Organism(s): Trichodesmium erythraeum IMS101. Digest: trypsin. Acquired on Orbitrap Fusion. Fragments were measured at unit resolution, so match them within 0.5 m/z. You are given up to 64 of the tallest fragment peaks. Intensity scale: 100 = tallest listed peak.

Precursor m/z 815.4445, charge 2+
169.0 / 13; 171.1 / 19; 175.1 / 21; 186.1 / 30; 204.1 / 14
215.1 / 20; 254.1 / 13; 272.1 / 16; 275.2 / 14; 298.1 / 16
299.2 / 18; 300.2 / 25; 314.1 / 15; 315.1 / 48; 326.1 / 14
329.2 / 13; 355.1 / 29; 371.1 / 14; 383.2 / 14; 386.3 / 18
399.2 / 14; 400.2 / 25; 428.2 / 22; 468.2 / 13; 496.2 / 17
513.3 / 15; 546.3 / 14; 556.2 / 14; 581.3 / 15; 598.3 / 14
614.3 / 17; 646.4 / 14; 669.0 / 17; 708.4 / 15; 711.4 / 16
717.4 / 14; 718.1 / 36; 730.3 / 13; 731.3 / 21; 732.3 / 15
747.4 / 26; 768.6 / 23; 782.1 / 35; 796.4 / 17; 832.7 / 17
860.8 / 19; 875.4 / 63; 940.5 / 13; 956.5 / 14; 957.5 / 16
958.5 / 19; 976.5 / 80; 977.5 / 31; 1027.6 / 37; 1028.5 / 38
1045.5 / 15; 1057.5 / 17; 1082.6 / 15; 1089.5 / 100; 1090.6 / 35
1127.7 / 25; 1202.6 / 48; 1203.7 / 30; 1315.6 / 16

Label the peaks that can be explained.
175.1 is y1; 646.4 is y5; 717.4 is y6; 875.4 is y8; 976.5 is y9; 1089.5 is y10; 1202.6 is y11; 186.1 is b2; 315.1 is b3; 428.2 is b4; 399.2 is y3-H2O; 958.5 is y9-H2O; 169.0 is b2-NH3; 298.1 is b3-NH3; 513.3 is a5; 956.5 is a10; 400.2 is a4 or y3-NH3; 977.5 is y9 13C; 1090.6 is y10 13C; 1203.7 is y11 13C

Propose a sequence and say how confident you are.
GQELLITGTATQIER, 99%

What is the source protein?
PhoH-like protein (Tery_2538, Q111T4), residues 41 to 55.